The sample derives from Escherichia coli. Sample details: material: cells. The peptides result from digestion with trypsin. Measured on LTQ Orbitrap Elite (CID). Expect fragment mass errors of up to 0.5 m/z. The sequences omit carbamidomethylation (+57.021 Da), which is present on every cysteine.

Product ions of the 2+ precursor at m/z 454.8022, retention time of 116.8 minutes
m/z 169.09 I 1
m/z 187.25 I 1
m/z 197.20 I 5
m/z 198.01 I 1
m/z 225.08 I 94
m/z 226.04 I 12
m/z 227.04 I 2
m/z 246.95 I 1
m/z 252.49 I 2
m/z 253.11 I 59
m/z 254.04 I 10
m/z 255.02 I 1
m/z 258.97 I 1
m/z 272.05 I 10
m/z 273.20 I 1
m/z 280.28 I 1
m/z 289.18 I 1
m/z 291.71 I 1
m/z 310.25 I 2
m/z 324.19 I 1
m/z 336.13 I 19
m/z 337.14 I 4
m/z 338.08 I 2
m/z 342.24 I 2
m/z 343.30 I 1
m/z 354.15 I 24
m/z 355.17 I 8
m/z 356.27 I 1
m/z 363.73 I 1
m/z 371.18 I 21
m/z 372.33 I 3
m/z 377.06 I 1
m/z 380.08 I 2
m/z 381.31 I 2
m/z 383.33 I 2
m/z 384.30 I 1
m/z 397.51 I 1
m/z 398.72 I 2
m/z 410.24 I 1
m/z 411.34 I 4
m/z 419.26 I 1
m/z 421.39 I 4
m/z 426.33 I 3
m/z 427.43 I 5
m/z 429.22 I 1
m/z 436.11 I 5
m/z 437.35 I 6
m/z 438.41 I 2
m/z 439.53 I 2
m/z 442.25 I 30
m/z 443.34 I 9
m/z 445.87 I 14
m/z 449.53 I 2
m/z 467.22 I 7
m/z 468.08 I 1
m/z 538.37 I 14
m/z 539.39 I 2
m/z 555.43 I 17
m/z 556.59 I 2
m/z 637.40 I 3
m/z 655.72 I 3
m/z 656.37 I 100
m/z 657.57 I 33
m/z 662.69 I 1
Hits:
1) [+26.0157]-LITIAVPR - 0.85
PTMs: an acetaldehyde adduct on the N-terminus; Monoisotopic mass: 907.5855 Da; Precursor error: +4.8 ppm; Explained intensity: 75%; Bond coverage: 5 of 7; Source protein: Large ribosomal subunit protein uL5 (rplE, P62401); Residues: 103-110
Peaks accounted for: 225.08 [a2+]; 253.11 [b2+]; 272.05 [y2+]; 336.13 [b3-H2O+]; 354.15 [b3+]; 355.17 [b3+ iso1]; 371.18 [y3+]; 372.33 [y3+ iso1]; 442.25 [y4+]; 443.34 [y4+ iso1]; 445.87 [prec-H2O++]; 467.22 [b4+]; 468.08 [b4+ iso1]; 538.37 [b5+]; 539.39 [b5+ iso1]; 555.43 [y5+]; 556.59 [y5+ iso1]; 637.40 [b6+]; 656.37 [y6+]